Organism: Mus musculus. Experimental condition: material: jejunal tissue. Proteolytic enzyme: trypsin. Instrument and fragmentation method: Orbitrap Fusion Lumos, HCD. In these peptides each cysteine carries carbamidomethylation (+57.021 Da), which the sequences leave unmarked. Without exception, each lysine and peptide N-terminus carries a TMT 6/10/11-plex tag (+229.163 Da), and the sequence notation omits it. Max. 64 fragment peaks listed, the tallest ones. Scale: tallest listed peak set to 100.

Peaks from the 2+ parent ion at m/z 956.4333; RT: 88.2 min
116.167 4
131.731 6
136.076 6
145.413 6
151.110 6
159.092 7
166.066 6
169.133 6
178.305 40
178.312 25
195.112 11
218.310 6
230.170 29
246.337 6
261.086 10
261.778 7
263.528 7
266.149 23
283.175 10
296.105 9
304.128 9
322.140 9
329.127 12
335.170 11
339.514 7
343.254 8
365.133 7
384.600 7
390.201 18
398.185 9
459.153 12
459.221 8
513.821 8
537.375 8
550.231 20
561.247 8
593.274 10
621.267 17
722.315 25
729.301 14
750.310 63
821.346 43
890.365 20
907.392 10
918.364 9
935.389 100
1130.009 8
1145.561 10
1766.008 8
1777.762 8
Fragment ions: 390.201 b1, 550.231 b2, 621.267 b3, 750.310 b4, 821.346 b5, 935.389 b6, 918.364 b6-NH3, 593.274 a3, 722.315 a4, 907.392 a6, 266.149 internal-PPA, 304.128 internal-YGT-H2O, 322.140 internal-YGT, 329.127 internal-PAC, 136.076 immonium Y, 230.170 whole tag
Potential peptides:
1. CCAEANPPACYGTVL 85%
Modified residues: only the fixed ones
Calculated monoisotopic mass: 1910.8528 Da
Precursor error: -0.4 ppm
Bond coverage: 6 of 14
Taxon: Mus musculus